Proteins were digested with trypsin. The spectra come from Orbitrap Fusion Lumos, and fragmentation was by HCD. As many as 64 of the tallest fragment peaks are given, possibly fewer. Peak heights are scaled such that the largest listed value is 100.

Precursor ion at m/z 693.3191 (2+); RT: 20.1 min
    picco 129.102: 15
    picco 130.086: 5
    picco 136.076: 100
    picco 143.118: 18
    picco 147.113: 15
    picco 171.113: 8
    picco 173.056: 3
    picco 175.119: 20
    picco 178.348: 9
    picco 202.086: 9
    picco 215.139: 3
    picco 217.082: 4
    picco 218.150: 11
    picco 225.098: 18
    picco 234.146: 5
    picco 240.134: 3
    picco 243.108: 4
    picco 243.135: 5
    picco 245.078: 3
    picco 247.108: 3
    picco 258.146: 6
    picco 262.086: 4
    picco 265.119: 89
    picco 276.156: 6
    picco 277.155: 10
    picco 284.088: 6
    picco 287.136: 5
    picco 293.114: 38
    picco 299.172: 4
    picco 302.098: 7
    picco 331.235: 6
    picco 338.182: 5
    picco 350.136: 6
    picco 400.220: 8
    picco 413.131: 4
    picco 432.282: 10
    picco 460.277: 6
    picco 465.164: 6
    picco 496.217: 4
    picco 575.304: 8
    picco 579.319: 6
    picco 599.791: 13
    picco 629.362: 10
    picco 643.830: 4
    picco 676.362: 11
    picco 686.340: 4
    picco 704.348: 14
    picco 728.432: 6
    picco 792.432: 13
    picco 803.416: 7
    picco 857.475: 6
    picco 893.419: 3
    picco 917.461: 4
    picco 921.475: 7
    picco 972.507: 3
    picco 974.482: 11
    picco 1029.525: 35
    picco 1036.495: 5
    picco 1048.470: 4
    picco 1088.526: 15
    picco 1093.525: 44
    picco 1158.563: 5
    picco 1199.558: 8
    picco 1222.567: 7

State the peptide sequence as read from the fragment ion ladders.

The neutral mass of the precursor (m/z 693.3191, 2+) is 1384.624 Da.

Beginning at water plus a proton (19.018), read the y ions from the C-terminus:
y1 147.113: +128.095 = K
y2 218.150: +71.037 = A
y3 331.235: +113.085 = L/I
y4 432.282: +101.047 = T
y5 579.319: +147.037 = M(+15.99)
y7 792.432: +213.113 = a gap, perhaps G + R, or N + V
y8 921.475: +129.043 = E
y9 1036.495: +115.020 = D
y10 1093.525: +57.030 = G
y11 1222.567: +129.042 = E
Difference between MH+ and the last y ion: 163.06 = Y

b ladder as read from the N-terminus, with a proton (1.007) as the base:
b2 293.114: +292.107 = a gap, perhaps E + Y
b3 350.136: +57.022 = G
b4 465.164: +115.028 = D

That gives YEGDE(213.113 Da)M[Oxidation]TLAK; these steps do not settle the rest. L stands for leucine or isoleucine, which have the same mass.

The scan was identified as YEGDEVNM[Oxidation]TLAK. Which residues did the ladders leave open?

The gap of 213.113 is VN, calculated 213.111.
The whole peptide comes to 1384.618 Da, against 1384.624 measured.

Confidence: 99%
Peaks accounted for: 129.102 [y1-H2O], 130.086 [y1-NH3], 136.076 [immonium Y], 147.113 [y1], 173.056 [int GD], 215.139 [int TL], 217.082 [int DE-CO], 218.150 [y2], 245.078 [int DE], 262.086 [int NM[Oxidation]], 265.119 [a2], 284.088 [int EGD-H2O], 293.114 [b2], 302.098 [int EGD], 331.235 [y3], 338.182 [y6-H2O++], 350.136 [b3], 432.282 [y4], 465.164 [b4], 579.319 [y5], 629.362 [y6-CH4SO], 728.432 [y7-CH4SO], 792.432 [y7], 857.475 [y8-CH4SO], 921.475 [y8], 972.507 [y9-CH4SO], 1029.525 [y10-CH4SO], 1036.495 [y9], 1093.525 [y10], 1158.563 [y11-CH4SO], 1222.567 [y11]
Likely interfering peptide: AVQNGNVEDAIEK (2+), giving 171.113 [b2], 276.156 [y2], 299.172 [b3], 460.277 [y4], 575.304 [y5], 704.348 [y6], 803.416 [y7], 917.461 [y8], 974.482 [y9], 1088.526 [y10]